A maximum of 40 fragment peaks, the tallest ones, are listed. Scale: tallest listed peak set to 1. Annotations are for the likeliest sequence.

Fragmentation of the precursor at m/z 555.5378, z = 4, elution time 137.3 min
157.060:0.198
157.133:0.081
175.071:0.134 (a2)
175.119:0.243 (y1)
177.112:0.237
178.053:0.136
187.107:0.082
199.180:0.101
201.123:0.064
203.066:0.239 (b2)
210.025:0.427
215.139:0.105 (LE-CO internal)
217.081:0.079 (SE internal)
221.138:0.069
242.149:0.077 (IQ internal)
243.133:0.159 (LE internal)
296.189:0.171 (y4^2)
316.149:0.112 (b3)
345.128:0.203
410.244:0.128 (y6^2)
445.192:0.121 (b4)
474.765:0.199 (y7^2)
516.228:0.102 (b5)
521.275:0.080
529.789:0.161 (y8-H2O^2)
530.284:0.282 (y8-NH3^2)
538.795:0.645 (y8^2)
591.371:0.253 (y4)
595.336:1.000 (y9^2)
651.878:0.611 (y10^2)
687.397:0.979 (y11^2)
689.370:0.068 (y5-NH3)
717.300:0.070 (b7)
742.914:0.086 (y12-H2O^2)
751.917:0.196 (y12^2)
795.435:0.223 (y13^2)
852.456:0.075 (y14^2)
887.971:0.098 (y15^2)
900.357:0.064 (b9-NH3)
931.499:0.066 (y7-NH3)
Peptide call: SDLEANSEALIQEIDFLRR 99%
Elemental formula: C95H155N27O34 | Monoisotopic mass: 2218.1230 Da | Intensity explained: 80% | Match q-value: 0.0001 | Residues whose order the peaks leave open: S1-D2, I14-D15, F16-R18

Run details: The study covers Homo sapiens and Mus musculus. Proteins were cut into peptides with trypsin. The peptides were measured on Q Exactive.